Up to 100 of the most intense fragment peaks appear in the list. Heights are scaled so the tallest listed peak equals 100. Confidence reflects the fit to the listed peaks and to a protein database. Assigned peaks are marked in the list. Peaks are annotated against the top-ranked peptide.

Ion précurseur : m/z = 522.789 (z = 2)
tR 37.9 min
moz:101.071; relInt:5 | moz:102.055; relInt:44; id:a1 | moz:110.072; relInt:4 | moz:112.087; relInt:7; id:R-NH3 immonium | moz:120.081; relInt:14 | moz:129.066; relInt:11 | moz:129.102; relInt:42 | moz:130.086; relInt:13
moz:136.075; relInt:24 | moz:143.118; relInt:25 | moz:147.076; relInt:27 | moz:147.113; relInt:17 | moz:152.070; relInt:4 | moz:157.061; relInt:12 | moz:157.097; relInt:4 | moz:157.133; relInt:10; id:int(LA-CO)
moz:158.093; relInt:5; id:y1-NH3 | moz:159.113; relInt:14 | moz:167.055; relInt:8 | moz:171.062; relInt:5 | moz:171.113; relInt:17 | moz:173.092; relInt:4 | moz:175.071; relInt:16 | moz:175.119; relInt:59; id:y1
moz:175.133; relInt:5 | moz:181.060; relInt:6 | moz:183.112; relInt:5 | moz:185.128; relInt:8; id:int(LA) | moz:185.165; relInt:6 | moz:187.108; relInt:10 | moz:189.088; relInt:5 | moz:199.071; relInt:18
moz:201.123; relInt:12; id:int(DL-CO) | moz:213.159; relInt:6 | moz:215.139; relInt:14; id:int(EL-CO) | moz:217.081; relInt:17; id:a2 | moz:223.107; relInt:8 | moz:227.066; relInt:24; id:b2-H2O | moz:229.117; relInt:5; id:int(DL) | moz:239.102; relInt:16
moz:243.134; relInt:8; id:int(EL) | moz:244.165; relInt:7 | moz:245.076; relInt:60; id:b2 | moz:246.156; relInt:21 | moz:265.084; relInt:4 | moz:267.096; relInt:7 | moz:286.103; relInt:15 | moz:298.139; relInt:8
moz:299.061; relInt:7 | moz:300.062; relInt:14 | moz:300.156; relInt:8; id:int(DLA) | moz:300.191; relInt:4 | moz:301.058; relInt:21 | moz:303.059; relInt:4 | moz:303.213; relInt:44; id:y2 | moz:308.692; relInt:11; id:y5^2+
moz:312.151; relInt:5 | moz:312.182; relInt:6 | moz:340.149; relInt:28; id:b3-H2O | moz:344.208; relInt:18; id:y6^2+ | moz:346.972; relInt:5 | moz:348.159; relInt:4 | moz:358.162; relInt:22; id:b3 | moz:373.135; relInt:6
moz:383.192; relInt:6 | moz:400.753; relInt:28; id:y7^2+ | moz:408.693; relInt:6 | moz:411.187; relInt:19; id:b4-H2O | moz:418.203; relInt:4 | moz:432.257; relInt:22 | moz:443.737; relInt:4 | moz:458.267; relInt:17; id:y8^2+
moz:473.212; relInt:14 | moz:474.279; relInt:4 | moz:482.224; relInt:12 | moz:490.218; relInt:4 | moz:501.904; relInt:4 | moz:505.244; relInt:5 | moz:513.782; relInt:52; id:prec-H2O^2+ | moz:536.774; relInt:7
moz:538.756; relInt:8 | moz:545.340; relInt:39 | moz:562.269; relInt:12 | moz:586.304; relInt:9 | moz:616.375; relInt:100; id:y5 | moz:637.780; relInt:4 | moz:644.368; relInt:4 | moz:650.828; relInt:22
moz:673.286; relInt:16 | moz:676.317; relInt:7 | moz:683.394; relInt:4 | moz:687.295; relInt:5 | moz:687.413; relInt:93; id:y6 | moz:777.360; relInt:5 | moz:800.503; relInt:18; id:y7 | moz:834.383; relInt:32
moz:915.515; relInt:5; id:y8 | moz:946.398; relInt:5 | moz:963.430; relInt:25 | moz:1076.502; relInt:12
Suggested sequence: EDLAELAKR, 0.99
Mods: none | Formula: C44H77N13O16 | Explained intensity: 48% | Cleavages seen: 6 of 8 | Protein: Uncharacterized protein (AXG93_4343s1210, A0A176VU70) | Protein's organism: Marchantia polymorpha | Measured neutral mass: 1043.563 Da | Residues the ladder does not order: E5-A7
Likely also present: SSESVLEGTNSYHR (3+, m/z 522.58): b2 = 175.071 | y4 = 562.269 | y5 = 676.317 | y6 = 777.360 | y7 = 834.383 | y8 = 963.430

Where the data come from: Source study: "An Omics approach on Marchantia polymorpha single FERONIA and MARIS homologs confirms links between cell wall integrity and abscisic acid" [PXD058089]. Origin (species): Marchantia polymorpha. Sample conditions: run type: fraction series; material: thallus with rhizoids; pooled conditions: Tak-1, Tak-2, Mpfer-1, Mpmri-1; extract: strong cation exchange fractionation; fraction: SCX fraction 7. Digested with trypsin. Which instrument and fragmentation? Q Exactive Plus and HCD.